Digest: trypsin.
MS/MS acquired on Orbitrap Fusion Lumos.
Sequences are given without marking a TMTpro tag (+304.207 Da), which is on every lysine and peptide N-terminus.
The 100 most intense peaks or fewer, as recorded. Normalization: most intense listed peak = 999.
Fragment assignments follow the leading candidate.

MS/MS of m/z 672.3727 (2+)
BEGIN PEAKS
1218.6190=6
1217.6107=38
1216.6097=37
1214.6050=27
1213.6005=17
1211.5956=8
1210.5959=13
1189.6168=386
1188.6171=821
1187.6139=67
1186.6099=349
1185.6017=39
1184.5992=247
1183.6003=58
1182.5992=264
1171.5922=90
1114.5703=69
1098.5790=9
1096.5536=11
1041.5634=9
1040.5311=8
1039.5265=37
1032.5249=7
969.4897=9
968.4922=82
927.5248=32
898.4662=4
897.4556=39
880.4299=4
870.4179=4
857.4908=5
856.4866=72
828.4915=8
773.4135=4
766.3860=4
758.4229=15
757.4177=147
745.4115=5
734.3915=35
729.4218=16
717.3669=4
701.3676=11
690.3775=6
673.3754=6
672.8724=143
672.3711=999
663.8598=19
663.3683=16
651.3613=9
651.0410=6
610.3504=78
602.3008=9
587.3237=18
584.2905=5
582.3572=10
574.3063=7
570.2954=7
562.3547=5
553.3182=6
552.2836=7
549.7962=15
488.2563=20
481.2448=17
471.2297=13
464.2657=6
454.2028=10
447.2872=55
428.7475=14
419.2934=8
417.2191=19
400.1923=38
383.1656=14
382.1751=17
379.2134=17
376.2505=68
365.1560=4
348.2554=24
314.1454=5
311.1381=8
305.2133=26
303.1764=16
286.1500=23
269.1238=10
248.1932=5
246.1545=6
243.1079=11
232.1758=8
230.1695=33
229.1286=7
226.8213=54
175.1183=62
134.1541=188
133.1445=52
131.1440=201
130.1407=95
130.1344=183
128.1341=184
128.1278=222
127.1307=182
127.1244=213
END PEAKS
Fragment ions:
- 175.1183: y1 +R
- 246.1545: y2 +A
- 303.1764: y3 +G
- 417.2191: y4 +N
- 488.2563: y5 +A
- 587.3237: y6 +V
- 734.3915: y7 +F
- 897.4556: y8 +Y
- 968.4922: y9 +A
- 376.2505: b1 +A
- 447.2872: b2 +A
- 610.3504: b3 +Y
- 757.4177: b4 +F
- 856.4866: b5 +V
- 927.5248: b6 +A
- 1041.5634: b7 +N
- 1098.5790: b8 +G
- 229.1286: y2-NH3
- 286.1500: y3-NH3
- 400.1923: y4-NH3
- 471.2297: y5-NH3
- 570.2954: y6-NH3
- 717.3669: y7-NH3
- 880.4299: y8-NH3
- 348.2554: a1
- 419.2934: a2
- 582.3572: a3
- 729.4218: a4
- 828.4915: a5
- 663.3683: prec-H2O(2+)
- 663.8598: prec-NH3(2+)
- 672.3711: prec(2+)
- 243.1079: int ANG
- 314.1454: int ANGA
- 382.1751: int AYF
- 481.2448: int AYFV
- 305.2133: tag ion
- 127.1244: tag reporter
- 127.1307: tag reporter
- 128.1278: tag reporter
- 128.1341: tag reporter
- 130.1344: tag reporter
- 130.1407: tag reporter
- 131.1440: tag reporter
- 133.1445: tag reporter
- 134.1541: tag reporter
- 672.8724: prec(2+)+i
- 673.3754: prec(2+)+2i
- 758.4229: b4+i
- 857.4908: b5+i
- 898.4662: y8+i
- 969.4897: y9+i
Best match: AAYFVANGAR, 99%
Mods: only the fixed ones; Elemental formula: C55[13C]7H95N15[15N]2O16; Calculated mass: 1342.7318 Da; Precursor error: -0.7 ppm; Explained intensity: 56%; Bond coverage: 9 of 9; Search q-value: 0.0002; Precursor neutral mass: 1342.731 Da; Order not shown by the fragments: none